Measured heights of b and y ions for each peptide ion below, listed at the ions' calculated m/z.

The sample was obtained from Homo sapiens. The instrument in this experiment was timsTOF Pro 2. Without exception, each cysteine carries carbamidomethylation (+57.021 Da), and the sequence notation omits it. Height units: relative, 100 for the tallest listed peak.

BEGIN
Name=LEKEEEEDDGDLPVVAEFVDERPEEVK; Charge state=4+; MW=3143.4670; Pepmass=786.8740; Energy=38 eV
Ion m/z|Relative intensity|ion
246.181|60.1|y2
443.735|20.2|y7++
500.271|68.8|b4
559.230|84.9|b9++
601.319|51.9|y5
624.317|91.3|y10++
629.314|56.9|b5
645.254|86.7|b11++
688.838|58.7|y11++
701.796|86.7|b12++
724.357|40.8|y12++
757.420|43.1|y6
758.357|46.3|b6
773.891|100.0|y13++
799.857|72.0|b14++
823.425|55.5|y14++
871.952|68.4|y15++
886.463|54.2|y7
887.399|38.1|b7
928.494|66.1|y16++
1001.490|31.2|y8
1002.426|51.9|b8
1014.518|39.9|y18++
1100.558|24.8|y9
1117.453|40.4|b9
1129.545|52.3|y20++
1194.534|50.0|b21++
1247.627|28.9|y10
1289.502|25.7|b11
1402.586|11.9|b12
END

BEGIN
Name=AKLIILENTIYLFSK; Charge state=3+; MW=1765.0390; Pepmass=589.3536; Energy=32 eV
Ion m/z|Relative intensity|ion
381.213|94.1|y3
426.307|58.1|b4
657.361|100.0|y5
781.518|48.4|b7
996.609|59.1|b9
1114.578|39.8|y9
END

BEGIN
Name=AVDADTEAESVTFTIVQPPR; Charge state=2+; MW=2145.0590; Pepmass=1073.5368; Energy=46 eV
Ion m/z|Relative intensity|ion
369.224|82.1|y3
472.204|73.6|b5
596.352|88.6|y5
702.294|62.8|b7
902.374|100.0|b9
957.552|82.1|y8
1189.522|92.1|b12
END